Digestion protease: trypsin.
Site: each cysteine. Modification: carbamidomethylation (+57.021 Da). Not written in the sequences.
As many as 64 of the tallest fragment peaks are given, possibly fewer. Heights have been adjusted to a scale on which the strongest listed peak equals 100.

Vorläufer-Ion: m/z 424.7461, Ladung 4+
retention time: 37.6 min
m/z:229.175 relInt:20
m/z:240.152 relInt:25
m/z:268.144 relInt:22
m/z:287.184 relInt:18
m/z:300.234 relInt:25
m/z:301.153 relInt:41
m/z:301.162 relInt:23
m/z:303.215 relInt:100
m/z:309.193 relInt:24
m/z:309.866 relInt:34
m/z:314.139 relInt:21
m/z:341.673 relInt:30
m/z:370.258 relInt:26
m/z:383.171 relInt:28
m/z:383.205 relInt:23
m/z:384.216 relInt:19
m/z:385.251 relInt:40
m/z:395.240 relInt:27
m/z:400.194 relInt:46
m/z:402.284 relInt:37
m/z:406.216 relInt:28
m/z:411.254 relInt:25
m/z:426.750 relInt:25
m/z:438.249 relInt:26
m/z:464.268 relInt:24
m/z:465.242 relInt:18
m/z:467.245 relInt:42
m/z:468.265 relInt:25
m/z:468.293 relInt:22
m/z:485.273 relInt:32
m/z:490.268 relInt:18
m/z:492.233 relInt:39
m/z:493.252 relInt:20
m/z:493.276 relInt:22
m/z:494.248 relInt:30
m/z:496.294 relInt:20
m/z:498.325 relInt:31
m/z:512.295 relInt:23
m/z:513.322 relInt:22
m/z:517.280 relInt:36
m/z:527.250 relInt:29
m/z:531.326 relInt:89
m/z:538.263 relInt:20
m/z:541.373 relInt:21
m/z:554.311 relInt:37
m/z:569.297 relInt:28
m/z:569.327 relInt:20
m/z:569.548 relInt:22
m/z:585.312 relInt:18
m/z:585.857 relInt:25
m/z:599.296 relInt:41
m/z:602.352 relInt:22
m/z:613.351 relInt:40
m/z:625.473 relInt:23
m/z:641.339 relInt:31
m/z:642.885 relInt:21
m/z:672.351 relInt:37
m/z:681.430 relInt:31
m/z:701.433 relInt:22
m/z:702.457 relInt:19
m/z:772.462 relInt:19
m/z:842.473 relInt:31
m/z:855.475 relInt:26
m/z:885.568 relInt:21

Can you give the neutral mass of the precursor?
The expression (m/z − 1.00728) × 4 evaluates to 1694.955 Da.

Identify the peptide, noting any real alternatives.
  [Gln->pyro-Glu]-QATKDAGRIAGLEVKR, probability 99%

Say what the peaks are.
303.215 → y2
402.284 → y3
531.326 → y4
701.433 → y6
772.462 → y7
885.568 → y8
642.885 → y12^2
527.250 → b5
385.251 → y3-NH3
513.322 → y4-H2O
400.194 → DAGR internal

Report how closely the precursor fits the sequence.
Compared with the calculated m/z (424.7430), the error amounts to +7.4 ppm.

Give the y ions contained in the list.
y2, y3, y4, y6, y7, y8 and y12.

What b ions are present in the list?
b5.

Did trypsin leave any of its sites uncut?
After K4, R8 and K15; 3 in total.